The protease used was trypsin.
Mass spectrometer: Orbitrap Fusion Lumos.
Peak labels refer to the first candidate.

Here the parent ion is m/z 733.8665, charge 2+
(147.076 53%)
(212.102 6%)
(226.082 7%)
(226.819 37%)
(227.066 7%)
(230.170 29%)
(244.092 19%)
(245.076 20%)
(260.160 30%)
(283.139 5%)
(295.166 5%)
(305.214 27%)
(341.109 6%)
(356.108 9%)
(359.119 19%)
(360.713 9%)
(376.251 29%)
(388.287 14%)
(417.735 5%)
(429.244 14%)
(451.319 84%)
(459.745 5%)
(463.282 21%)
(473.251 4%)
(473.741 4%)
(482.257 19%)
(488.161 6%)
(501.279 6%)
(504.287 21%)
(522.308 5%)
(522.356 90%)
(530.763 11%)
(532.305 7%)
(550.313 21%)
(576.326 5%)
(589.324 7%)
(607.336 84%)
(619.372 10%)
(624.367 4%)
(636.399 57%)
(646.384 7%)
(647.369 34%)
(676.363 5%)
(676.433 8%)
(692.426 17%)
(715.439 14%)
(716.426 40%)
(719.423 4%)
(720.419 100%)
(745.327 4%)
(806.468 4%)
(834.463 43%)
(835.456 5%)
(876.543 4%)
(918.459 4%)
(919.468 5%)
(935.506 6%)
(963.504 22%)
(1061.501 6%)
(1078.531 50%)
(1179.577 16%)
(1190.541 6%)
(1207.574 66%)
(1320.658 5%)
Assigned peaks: 147.076: y1, 260.160: y2, 376.251: b1, 463.282: b2, 550.313: b3, 607.336: b4, 720.419: b5, 834.463: b6, 963.504: b7, 1078.531: b8, 1207.574: b9, 1320.658: b10, 532.305: b3-H2O, 589.324: b4-H2O, 1061.501: b8-NH3, 1190.541: b9-NH3, 692.426: a5, 806.468: a6, 935.506: a7, 1179.577: a9, 226.082: internal NE-H2O, 227.066: internal ED-H2O, 244.092: internal NE, 245.076: internal ED, 341.109: internal NED-H2O, 359.119: internal NED, 488.161: internal NEDE, 305.214: tag ion
Likeliest peptide: (tmtpro)-ASSGLNEDEIQ (confidence 99%)
Modifications: a TMTpro tag on the N-terminus
Elemental formula: C54[13C]7H100N14[15N]2O25
Calculated mass: 1465.7221 Da
Matched intensity: 54%
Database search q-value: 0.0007
Specificity: one end was not made by the enzyme